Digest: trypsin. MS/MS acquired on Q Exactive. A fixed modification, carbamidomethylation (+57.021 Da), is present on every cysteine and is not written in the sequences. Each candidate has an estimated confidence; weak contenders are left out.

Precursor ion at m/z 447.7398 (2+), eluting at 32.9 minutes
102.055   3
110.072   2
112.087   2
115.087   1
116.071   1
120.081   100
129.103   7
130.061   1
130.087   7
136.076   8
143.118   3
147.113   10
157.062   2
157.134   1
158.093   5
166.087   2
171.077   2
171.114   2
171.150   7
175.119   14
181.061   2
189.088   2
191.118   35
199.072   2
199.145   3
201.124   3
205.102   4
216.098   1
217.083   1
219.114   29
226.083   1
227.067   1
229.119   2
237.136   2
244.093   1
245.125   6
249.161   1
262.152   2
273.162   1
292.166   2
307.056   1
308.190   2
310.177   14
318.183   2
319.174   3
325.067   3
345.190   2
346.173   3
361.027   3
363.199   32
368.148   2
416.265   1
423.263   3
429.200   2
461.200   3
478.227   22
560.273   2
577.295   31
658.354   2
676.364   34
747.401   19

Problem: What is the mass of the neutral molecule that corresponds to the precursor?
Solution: From (m/z − 1.00728) × 2 we get 893.465 Da.

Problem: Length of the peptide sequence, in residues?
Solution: 8 residues in total.

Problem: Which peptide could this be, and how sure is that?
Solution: FAVVDTSR [99%]

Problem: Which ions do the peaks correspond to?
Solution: 112.087 is imm R-NH3 | 120.081 is imm F | 143.118 is internal-AV-CO | 158.093 is y_1-NH3+ | 171.077 is internal-TS-H2O | 171.114 is internal-AV | 171.150 is internal-VV-CO | 175.119 is y_1+ | 189.088 is internal-TS | 191.118 is a_2+ | 199.072 is internal-DT-H2O | 199.145 is internal-VV | 217.083 is internal-DT | 219.114 is b_2+ | 245.125 is y_2-NH3+ | 262.152 is y_2+ | 318.183 is b_3+ | 345.190 is y_3-H2O+ | 346.173 is y_3-NH3+ | 363.199 is y_3+ | 461.200 is y_4-NH3+ | 478.227 is y_4+ | 560.273 is y_5-NH3+ | 577.295 is y_5+ | 658.354 is y_6-H2O+ | 676.364 is y_6+ | 747.401 is y_7+

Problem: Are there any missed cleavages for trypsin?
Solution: It has none.

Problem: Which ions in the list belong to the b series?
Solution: b2 and b3.